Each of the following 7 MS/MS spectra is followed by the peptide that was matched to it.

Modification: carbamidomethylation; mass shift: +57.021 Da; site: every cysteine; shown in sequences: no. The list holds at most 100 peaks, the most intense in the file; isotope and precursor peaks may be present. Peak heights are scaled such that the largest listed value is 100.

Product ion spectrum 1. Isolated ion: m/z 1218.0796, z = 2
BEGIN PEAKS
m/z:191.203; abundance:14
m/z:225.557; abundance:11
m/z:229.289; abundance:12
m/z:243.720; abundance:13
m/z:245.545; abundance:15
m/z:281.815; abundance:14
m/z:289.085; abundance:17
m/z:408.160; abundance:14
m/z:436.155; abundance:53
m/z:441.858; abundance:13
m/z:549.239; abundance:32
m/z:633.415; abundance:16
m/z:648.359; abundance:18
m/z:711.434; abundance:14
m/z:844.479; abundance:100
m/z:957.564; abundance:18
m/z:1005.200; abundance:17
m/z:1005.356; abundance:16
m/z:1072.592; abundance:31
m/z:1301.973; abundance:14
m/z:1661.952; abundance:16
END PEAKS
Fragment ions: 289.09 -> b2, 408.16 -> a3, 436.16 -> b3, 549.24 -> b4, 648.36 -> y6, 844.48 -> y8, 957.56 -> y9, 1005.36 -> b8-NH3, 1072.59 -> y10
Best candidate: [Acetyl]-MDFLNDDELDLDLPVTAEISK
How sure: 90%

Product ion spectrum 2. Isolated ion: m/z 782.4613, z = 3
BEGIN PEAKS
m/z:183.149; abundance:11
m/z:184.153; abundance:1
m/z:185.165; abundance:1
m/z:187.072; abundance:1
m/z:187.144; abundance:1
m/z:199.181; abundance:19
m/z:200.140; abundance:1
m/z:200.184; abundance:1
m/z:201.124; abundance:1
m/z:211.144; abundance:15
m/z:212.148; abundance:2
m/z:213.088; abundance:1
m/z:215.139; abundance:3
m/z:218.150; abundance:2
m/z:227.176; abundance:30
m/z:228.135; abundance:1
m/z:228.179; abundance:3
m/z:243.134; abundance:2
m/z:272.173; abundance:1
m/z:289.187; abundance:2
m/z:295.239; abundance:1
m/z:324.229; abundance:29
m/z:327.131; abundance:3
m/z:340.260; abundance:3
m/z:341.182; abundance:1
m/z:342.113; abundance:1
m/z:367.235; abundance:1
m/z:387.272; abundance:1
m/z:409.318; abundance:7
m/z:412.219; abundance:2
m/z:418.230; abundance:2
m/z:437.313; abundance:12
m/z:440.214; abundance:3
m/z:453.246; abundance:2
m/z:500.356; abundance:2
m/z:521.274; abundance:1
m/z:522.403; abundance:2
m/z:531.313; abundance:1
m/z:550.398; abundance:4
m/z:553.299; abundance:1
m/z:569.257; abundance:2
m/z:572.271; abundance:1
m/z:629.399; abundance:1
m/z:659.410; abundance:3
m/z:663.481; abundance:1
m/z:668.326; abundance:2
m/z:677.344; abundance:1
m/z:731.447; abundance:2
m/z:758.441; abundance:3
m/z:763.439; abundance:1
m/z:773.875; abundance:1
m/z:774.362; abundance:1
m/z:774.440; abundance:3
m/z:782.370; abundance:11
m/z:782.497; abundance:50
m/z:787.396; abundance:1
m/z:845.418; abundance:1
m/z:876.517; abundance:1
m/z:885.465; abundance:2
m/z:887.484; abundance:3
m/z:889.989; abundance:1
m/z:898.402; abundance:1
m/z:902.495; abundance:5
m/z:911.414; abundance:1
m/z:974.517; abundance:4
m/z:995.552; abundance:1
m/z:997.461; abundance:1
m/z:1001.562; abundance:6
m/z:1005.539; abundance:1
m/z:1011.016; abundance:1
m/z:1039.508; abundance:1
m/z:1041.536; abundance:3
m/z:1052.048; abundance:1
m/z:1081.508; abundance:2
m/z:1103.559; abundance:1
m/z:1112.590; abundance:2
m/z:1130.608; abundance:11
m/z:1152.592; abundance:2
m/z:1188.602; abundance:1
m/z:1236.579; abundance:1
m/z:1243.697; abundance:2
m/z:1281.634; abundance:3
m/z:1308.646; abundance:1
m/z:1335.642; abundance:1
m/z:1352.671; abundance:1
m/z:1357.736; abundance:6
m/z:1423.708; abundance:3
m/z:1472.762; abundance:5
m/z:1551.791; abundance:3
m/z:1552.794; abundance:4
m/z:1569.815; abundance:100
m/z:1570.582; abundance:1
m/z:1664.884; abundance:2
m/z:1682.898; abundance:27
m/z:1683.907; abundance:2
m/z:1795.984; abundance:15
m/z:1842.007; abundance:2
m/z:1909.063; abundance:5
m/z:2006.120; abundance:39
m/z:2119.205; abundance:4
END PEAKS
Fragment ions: 183.15 -> LP-CO internal, 184.15 -> LP-CO internal isotope, 199.18 -> a2, 200.14 -> y2-H2O, 200.18 -> a2 isotope, 201.12 -> y2-NH3, 211.14 -> LP internal, 212.15 -> LP internal isotope, 213.09 -> PD internal, 215.14 -> IE-CO internal, 218.15 -> y2, 227.18 -> b2, 228.14 -> NI internal, 228.18 -> b2 isotope, 243.13 -> IE internal, 289.19 -> y3, 324.23 -> LLP internal, 327.13 -> PDN internal, 340.26 -> b3, 409.32 -> a4, 418.23 -> y4, 437.31 -> b4, 440.21 -> LPDN internal, 522.40 -> a5, 531.31 -> y5, 550.40 -> b5, 569.26 -> PDNIE internal, 659.41 -> y6, 663.48 -> b6, 668.33 -> PDNIEV internal, 774.44 -> y7, 885.47 -> y8-NH3, 889.99 -> y16-NH3(2+), 902.50 -> y8, 1001.56 -> y9, 1112.59 -> y10-H2O, 1130.61 -> y10, 1243.70 -> y11, 1357.74 -> y12, 1472.76 -> y13, 1551.79 -> y14-H2O, 1552.79 -> y14-NH3, 1569.82 -> y14, 1664.88 -> y15-H2O, 1682.90 -> y15, 1683.91 -> y15 isotope, 1795.98 -> y16, 1909.06 -> y17, 2006.12 -> y18, 2119.21 -> y19
Best candidate: ILLPLLLPDNIEVQDKLEAAK
How sure: 99%

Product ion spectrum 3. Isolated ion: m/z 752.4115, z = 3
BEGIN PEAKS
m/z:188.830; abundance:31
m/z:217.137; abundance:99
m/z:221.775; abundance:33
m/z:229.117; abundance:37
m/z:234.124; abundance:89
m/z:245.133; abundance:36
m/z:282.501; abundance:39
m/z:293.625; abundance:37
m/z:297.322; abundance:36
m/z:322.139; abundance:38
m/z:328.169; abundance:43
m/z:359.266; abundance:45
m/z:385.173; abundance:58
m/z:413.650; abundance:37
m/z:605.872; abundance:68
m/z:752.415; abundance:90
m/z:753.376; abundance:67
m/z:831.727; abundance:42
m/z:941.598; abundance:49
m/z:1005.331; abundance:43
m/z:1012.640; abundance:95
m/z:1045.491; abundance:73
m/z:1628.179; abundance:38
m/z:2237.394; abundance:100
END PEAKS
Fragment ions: 217.14 -> a2, 229.12 -> DI internal, 245.13 -> b2, 328.17 -> b3-H2O, 359.27 -> y3, 385.17 -> DPTA internal, 605.87 -> y11(2+), 752.42 -> prec(3+), 941.60 -> y8, 1012.64 -> y9, 1045.49 -> b9
Best candidate: MLTLENDIDPTADLLQLLVK
How sure: 90%

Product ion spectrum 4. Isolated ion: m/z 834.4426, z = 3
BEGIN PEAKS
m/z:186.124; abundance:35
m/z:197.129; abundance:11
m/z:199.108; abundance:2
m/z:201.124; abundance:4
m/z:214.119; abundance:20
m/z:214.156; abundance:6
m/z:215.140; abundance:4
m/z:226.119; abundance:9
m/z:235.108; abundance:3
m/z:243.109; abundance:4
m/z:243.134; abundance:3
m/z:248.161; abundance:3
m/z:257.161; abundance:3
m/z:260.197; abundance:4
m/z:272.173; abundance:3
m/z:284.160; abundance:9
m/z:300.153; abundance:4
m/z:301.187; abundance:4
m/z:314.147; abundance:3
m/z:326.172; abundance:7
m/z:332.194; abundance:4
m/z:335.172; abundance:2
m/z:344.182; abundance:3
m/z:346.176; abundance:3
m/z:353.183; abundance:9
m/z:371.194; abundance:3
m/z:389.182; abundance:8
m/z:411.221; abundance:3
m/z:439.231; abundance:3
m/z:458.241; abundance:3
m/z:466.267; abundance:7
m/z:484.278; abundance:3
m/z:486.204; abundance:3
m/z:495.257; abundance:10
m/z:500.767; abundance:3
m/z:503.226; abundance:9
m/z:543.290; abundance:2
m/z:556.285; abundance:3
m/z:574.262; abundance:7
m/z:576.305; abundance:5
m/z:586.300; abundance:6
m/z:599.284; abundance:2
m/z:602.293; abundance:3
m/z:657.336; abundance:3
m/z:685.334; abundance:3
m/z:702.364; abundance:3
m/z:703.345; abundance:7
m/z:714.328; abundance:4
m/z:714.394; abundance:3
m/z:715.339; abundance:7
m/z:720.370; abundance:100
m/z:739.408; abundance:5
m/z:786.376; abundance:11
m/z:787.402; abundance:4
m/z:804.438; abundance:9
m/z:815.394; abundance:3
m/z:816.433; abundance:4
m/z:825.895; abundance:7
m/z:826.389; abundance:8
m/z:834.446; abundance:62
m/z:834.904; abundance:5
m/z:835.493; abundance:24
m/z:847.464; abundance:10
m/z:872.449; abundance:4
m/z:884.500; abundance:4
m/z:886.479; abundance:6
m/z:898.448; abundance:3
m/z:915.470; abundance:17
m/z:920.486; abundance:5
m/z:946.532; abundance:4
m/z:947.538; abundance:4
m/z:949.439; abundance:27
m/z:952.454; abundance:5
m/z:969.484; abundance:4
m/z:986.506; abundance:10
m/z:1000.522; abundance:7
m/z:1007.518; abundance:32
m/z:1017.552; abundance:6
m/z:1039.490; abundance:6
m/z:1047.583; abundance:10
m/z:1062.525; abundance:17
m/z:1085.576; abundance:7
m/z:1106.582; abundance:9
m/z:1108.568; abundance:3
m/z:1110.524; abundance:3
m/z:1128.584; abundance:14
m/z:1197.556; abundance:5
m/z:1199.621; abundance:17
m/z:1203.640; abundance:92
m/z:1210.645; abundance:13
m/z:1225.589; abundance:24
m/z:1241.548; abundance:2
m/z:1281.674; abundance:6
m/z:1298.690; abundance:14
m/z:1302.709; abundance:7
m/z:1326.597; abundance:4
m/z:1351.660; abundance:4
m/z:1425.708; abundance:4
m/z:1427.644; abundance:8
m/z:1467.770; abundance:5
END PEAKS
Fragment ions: 186.12 -> a2, 197.13 -> PV internal, 201.12 -> y2-NH3, 214.12 -> b2, 226.12 -> PQ internal, 243.11 -> NQ internal, 284.16 -> PVS internal, 314.15 -> NQA internal, 332.19 -> y3, 371.19 -> PVSS internal, 389.18 -> PQY internal, 458.24 -> PVFN internal, 484.28 -> PVSSI internal, 495.26 -> y4, 500.77 -> b9(2+), 503.23 -> PQYN internal, 543.29 -> b5, 556.29 -> b10-NH3(2+), 574.26 -> PQYNA internal, 586.30 -> PVFNQ internal, 657.34 -> PVFNQA internal, 703.35 -> y6-NH3, 720.37 -> y6, 739.41 -> b7, 816.43 -> y7-NH3, 834.45 -> prec(3+), 886.48 -> b8, 920.49 -> y8, 1000.52 -> b9, 1007.52 -> y9, 1085.58 -> b20(2+), 1106.58 -> y10, 1128.58 -> b10, 1199.62 -> b11, 1203.64 -> y11, 1298.69 -> b12, 1302.71 -> y12
Best candidate: NVSNKPVFNQAVPVSSIPQYNAK
How sure: 99%

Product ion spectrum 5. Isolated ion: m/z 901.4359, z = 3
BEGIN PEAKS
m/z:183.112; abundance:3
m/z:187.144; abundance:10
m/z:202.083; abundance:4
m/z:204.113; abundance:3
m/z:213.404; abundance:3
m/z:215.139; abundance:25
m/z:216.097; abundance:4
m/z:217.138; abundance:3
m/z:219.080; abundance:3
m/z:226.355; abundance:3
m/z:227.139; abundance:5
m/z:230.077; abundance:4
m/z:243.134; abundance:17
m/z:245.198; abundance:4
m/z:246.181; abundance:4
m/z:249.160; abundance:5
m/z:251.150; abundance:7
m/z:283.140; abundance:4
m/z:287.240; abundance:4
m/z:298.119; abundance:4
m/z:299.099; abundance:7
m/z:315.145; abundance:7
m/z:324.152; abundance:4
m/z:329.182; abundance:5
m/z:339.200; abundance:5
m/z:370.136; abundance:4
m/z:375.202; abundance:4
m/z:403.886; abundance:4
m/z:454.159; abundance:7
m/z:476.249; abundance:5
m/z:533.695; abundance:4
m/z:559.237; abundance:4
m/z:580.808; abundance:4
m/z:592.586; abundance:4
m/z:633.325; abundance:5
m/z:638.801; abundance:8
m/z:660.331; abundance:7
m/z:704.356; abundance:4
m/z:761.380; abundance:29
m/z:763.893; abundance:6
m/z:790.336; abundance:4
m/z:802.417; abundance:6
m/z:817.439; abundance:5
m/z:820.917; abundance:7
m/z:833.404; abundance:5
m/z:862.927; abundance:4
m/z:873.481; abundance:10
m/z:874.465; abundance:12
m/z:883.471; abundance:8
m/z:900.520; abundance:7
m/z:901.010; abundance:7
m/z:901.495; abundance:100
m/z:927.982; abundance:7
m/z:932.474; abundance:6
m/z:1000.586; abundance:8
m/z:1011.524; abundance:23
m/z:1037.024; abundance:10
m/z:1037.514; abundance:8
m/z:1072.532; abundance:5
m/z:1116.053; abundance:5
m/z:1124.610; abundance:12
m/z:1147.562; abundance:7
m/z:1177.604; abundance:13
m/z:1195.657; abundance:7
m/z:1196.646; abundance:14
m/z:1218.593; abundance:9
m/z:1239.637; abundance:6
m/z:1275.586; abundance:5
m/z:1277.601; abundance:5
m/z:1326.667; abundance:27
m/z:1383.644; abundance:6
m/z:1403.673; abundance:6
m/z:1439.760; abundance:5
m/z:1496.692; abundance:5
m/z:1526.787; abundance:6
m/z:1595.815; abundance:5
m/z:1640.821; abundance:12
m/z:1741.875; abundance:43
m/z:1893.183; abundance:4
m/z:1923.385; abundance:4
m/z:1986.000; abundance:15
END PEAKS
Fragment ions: 202.08 -> NS internal, 215.14 -> a2, 216.10 -> TN internal, 219.08 -> SM internal, 230.08 -> DN internal, 243.13 -> b2, 246.18 -> y2, 251.15 -> LH internal, 329.18 -> ITN internal, 559.24 -> b5, 660.33 -> y6, 761.38 -> y7, 763.89 -> y14(2+), 820.92 -> y15(2+), 862.93 -> y16-NH3(2+), 874.47 -> y8, 927.98 -> y17(2+), 1011.52 -> y9, 1037.02 -> y19(2+), 1072.53 -> y20(2+), 1116.05 -> y21(2+), 1124.61 -> y10, 1239.64 -> y11, 1326.67 -> y12, 1439.76 -> y13, 1526.79 -> y14, 1640.82 -> y15, 1741.88 -> y16, 1986.00 -> y18
Best candidate: LEDNSASMITNSISDLHITGENNVK
How sure: 99%

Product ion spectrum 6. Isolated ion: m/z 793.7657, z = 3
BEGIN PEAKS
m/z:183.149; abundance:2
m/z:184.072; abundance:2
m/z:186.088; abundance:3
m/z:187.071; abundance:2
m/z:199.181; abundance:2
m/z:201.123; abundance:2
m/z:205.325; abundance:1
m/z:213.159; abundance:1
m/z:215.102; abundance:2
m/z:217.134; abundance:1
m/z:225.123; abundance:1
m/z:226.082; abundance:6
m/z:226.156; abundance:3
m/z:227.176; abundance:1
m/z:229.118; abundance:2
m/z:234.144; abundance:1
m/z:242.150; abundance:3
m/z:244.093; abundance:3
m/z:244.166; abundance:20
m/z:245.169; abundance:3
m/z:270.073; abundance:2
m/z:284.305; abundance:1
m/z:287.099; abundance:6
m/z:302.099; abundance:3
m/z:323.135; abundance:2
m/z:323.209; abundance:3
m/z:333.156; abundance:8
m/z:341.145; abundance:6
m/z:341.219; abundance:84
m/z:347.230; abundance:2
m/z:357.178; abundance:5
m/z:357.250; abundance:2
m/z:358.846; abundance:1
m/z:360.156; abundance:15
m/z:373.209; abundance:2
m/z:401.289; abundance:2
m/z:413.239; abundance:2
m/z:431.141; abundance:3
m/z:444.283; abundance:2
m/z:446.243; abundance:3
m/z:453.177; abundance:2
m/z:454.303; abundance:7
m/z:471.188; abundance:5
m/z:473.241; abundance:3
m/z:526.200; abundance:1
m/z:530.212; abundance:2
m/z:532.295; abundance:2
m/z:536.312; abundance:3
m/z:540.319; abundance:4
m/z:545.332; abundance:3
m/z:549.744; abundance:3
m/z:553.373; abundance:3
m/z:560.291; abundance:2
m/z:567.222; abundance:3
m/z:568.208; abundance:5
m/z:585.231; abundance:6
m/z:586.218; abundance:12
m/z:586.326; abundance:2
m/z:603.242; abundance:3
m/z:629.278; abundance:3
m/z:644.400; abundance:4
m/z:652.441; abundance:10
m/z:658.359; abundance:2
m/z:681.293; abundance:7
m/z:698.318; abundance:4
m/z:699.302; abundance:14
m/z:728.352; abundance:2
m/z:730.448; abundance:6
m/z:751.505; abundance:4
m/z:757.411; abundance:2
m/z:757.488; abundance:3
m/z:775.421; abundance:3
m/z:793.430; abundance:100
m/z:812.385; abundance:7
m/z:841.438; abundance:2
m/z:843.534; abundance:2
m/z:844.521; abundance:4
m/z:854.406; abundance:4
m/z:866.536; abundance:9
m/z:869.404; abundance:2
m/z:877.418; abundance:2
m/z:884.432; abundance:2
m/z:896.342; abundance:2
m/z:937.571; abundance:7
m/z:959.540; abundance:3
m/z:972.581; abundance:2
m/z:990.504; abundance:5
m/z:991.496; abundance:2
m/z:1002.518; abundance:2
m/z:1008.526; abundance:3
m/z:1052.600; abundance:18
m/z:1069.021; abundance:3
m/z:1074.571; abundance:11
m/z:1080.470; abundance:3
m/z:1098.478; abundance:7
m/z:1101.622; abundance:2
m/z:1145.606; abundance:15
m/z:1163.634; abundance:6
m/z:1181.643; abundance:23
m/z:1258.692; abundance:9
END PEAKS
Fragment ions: 186.09 -> b2, 226.16 -> y2-H2O, 244.17 -> y2, 245.17 -> y2 isotope, 333.16 -> b3, 357.25 -> y3, 444.28 -> y4, 446.24 -> b4, 545.33 -> y5, 644.40 -> y6, 757.49 -> y7, 844.52 -> y8, 877.42 -> b8-H2O, 959.54 -> y9, 990.50 -> b9-H2O, 1008.53 -> b9, 1074.57 -> y10, 1145.61 -> y11, 1258.69 -> y12
Best candidate: NAFISQFSLILADDSIVTSLPK
How sure: 99%

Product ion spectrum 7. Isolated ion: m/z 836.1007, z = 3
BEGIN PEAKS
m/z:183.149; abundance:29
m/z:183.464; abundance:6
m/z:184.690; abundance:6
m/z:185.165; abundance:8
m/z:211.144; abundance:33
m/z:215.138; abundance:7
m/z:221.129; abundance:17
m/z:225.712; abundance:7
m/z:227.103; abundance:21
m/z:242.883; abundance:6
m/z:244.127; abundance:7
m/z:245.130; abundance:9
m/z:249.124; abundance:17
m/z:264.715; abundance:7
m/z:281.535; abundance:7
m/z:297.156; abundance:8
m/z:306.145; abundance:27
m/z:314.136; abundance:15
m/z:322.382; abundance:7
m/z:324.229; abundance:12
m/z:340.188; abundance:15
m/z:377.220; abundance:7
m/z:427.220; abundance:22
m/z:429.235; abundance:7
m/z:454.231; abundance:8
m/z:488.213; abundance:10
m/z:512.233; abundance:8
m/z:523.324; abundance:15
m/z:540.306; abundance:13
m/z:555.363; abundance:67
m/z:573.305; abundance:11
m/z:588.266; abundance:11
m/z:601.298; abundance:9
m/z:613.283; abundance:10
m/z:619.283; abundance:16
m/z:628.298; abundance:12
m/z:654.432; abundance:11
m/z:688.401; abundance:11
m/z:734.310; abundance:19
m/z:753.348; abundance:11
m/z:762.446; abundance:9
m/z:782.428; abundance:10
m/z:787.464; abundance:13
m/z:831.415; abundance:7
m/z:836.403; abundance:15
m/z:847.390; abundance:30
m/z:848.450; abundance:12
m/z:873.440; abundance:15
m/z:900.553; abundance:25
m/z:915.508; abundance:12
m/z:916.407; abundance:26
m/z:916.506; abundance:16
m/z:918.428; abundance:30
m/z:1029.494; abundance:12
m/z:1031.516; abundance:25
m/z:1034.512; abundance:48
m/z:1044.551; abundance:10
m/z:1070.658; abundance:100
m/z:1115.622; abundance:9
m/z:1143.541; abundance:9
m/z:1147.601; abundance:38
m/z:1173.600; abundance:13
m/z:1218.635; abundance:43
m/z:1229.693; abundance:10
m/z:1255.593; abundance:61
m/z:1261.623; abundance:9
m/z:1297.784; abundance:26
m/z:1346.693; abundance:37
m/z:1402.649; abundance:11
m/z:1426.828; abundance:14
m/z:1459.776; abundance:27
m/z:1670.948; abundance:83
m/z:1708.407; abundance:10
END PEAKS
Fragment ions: 221.13 -> a2, 249.12 -> b2, 306.15 -> b3, 555.36 -> y5, 654.43 -> y6, 873.44 -> y15-NH3(2+), 1044.55 -> y9, 1173.60 -> y10
Best candidate: TFGVPLESLIEFEQDM[Oxidation]VPAIVR
How sure: 90%

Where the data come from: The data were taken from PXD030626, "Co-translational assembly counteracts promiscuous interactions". The sample derives from Saccharomyces cerevisiae. Strep-Tactin affinity pull-down eluates reduced (TCEP), alkylated (IAA), S-trap tryptic digestion, OASIS desalting; nano-LC C18 (50 cm) 90 min gradient, data-dependent HCD on Orbitrap Fusion Lumos. Proteins were subjected to digestion with trypsin. Instrument of acquisition: Orbitrap Fusion Lumos. Where isotope peaks gave a fragment's charge, it was converted to its singly charged m/z.